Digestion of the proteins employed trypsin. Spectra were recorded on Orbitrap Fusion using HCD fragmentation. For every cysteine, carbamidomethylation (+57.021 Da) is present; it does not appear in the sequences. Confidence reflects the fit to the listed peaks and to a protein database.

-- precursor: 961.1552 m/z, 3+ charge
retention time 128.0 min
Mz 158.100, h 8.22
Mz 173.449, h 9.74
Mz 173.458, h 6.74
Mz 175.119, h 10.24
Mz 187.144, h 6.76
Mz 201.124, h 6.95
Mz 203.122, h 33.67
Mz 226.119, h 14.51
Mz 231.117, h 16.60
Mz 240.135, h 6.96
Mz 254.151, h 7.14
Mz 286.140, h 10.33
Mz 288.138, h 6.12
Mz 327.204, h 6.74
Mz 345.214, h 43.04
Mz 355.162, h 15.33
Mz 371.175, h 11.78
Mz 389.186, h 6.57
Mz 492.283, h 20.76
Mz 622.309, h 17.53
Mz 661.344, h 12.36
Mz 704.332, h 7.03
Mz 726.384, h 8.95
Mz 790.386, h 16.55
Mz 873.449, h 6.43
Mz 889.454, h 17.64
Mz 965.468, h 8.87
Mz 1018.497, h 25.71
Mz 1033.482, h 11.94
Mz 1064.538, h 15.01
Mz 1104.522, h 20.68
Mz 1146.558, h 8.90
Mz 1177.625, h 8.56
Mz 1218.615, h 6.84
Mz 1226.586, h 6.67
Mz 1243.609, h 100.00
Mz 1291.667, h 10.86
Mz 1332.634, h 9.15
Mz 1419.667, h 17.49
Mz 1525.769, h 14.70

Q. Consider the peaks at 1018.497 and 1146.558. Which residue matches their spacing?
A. The residue matching the gap of 128.061 is glutamine (Q), residue mass 128.059.

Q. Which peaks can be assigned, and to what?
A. 1243.609 -> y10; 1018.497 -> y8; 889.454 -> y7; 622.309 -> y10^2+; 790.386 -> y6; 355.162 -> internal PQE; 1064.538 -> b10; 1525.769 -> b14; 226.119 -> internal PQ; 661.344 -> y5; 1291.667 -> b12; 286.140 -> b3; 175.119 -> y1; 1146.558 -> y9; 965.468 -> b9; 1177.625 -> b11; 201.124 -> internal LS; 327.204 -> internal VIN; 1226.586 -> y10-NH3

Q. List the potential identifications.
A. GIDINDLSHVINYAIPQEVESYVHR
Conf.: near certain
Probably co-isolated: MVGTLSDIACFSFFPTK (2+, m/z 960.97): 231.117 -> b2; 288.138 -> b3; 345.214 -> y3; 389.186 -> b4; 492.283 -> y4; 704.332 -> b7; 726.384 -> y6; 873.449 -> y7; 1033.482 -> y8; 1104.522 -> y9; 1332.634 -> y11; 1419.667 -> y12